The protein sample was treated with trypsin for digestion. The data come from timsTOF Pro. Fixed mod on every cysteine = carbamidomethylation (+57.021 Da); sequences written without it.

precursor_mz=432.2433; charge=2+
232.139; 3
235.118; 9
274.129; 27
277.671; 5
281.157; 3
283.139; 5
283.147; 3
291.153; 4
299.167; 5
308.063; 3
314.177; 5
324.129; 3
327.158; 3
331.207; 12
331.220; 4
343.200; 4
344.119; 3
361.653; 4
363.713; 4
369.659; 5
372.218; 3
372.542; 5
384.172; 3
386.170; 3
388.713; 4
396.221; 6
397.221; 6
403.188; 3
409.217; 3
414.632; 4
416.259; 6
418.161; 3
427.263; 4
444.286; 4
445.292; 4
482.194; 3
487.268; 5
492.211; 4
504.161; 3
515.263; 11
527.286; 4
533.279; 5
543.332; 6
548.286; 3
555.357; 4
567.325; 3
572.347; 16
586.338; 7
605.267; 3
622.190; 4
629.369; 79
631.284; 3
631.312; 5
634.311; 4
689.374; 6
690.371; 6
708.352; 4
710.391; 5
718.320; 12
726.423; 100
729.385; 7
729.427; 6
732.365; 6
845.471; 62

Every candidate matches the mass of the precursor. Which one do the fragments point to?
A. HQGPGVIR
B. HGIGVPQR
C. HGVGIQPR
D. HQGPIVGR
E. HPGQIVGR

Select E (HPGQIVGR). Matches (b and y ions) = 4 for A, 4 for B, 3 for C, 7 for D and 10 for E.

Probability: 99%
Fragment assignments: 232.139 [y2+]; 331.207 [y3+]; 444.286 [y4+]; 572.347 [y5+]; 629.369 [y6+]; 726.423 [y7+]; 363.713 [y7++]; 235.118 [b2+]; 533.279 [b5+]; 689.374 [b7+]; 314.177 [y3-NH3+]; 427.263 [y4-NH3+]; 274.129 [b3-H2O+]; 515.263 [b5-H2O+]; 283.139 [internal PGQ]; 299.167 [internal GQI]; 396.221 [internal PGQI]